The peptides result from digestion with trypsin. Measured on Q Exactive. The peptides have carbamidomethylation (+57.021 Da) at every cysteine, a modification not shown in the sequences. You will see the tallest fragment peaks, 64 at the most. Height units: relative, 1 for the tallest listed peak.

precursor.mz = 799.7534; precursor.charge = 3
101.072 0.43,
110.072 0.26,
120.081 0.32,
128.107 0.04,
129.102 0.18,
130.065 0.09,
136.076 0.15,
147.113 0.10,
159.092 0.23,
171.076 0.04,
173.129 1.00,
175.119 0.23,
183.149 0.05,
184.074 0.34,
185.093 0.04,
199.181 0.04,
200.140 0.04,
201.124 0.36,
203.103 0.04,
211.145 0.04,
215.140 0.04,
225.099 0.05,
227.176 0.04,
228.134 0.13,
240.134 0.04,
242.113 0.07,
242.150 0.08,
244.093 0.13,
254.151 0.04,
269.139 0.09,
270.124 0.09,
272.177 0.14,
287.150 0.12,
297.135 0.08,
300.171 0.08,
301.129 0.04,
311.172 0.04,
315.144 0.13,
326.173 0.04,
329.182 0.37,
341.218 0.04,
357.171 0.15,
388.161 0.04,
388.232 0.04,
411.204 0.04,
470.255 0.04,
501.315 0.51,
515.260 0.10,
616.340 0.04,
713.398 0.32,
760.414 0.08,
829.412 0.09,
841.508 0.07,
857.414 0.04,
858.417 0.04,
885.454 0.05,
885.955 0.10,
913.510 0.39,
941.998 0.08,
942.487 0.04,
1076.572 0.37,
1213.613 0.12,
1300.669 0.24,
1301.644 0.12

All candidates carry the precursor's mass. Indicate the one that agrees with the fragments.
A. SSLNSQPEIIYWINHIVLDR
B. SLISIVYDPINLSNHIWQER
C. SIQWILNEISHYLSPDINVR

Final answer: C, SIQWILNEISHYLSPDINVR.

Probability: 0.99
Fragment assignments: a2 (173.129); y4 (501.315); imm Q (101.072); y8 (913.510); y9 (1076.572); b3 (329.182); b2 (201.124); y6 (713.398); imm H (110.072); y11 (1300.669); imm W (159.092); y1 (175.119); imm Y (136.076); int(WI-CO) (272.177); int(LN) (228.134); int(QW) (315.144); int(NE) (244.093); y10 (1213.613); int(QW-CO) (287.150); b4 (515.260); int(WI) (300.171); int(IQ) (242.150); y16²⁺ (941.998); int(SH) (225.099); y15²⁺ (885.454); int(SP) (185.093); int(IL-CO) (199.181); int(LN-CO) (200.140); y5 (616.340); int(SHY) (388.161); b3-H2O (311.172); int(HY) (301.129); y3 (388.232); int(IL) (227.176); int(ILN) (341.218); int(PDI) (326.173)